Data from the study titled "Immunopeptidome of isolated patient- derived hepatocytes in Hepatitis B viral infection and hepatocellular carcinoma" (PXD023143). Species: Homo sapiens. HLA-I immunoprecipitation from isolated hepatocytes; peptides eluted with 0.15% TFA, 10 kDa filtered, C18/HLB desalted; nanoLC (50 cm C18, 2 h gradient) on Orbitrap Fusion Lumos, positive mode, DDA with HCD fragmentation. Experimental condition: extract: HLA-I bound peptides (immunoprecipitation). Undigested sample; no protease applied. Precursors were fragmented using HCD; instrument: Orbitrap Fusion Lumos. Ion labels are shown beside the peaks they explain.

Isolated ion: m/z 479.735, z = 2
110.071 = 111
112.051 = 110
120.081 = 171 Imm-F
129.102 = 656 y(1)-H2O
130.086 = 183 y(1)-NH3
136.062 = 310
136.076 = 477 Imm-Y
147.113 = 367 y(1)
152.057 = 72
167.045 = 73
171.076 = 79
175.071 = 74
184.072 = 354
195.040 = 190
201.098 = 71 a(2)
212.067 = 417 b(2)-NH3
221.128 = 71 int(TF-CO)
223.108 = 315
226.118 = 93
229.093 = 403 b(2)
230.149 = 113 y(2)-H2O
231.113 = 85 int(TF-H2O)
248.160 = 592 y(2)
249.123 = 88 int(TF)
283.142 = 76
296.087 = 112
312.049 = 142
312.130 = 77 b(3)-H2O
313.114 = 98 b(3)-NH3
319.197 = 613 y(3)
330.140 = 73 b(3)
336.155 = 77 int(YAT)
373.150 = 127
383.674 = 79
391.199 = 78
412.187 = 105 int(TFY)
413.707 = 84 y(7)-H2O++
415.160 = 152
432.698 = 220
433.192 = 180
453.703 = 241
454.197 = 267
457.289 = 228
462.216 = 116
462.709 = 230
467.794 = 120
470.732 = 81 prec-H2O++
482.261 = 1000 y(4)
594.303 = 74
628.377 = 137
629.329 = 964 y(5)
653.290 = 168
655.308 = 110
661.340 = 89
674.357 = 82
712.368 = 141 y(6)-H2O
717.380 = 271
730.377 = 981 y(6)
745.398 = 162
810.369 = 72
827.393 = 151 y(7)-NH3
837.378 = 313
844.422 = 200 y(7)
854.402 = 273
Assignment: NNTFYATK
Conf.: firm, 99%
Other contenders: -
Elemental formula: C43H63N11O14
Theoretical neutral mass: 957.4556 Da
Matched intensity: 59%
Cleavages seen: 7 of 7
Protein: Stress-70 protein, mitochondrial (HSPA9, P38646)
Protein positions: 114-121
Protein's organism: Homo sapiens
Observed mass: 957.455 Da
Order not fixed by the main ion series: none